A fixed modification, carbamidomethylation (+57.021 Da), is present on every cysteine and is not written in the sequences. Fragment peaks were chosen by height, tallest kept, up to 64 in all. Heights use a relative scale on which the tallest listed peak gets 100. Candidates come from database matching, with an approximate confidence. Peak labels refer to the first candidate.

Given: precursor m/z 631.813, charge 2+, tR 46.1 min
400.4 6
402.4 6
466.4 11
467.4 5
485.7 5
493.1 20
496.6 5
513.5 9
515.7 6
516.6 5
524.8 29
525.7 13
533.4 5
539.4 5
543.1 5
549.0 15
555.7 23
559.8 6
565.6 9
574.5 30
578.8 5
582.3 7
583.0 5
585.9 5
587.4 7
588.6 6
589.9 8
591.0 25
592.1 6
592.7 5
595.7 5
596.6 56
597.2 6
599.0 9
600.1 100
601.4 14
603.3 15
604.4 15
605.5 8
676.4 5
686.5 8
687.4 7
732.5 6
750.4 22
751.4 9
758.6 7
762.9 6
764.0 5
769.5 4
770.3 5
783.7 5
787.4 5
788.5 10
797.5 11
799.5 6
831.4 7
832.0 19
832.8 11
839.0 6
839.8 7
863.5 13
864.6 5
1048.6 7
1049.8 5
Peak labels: y4 at 466.4, y5 at 603.3, y6 at 750.4, y7 at 863.5, y9 at 1048.6, y9++ at 524.8, y10++ at 574.5, b4 at 400.4, b5 at 513.5, b7 at 797.5, y6-H2O at 732.5, y10-H2O++ at 565.6, y4 isotope at 467.4, y6 isotope at 751.4, y7 isotope at 864.6, y9 isotope at 1049.8
Candidate: DVGQLFHTAM[Oxidation]K [high, 99%]
PTMs: oxidation on M10 | Formula: C55H87N15O17S | Theoretical neutral mass: 1261.6125 Da | Cleavages seen: 6 of 10 | Protein match: Alpha-2-macroglobulin like 1 (A2ML1, A0A8V0ZQ48) | Residues: 653-663

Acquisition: Sample organism: Gallus gallus. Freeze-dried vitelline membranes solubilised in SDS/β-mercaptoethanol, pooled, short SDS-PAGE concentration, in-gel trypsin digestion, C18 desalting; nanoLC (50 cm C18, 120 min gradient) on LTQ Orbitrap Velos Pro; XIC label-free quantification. The digest was prepared with trypsin. What were the spectra measured on? LTQ Orbitrap Velos. Low-resolution MS/MS; allow 0.5 m/z on fragment masses.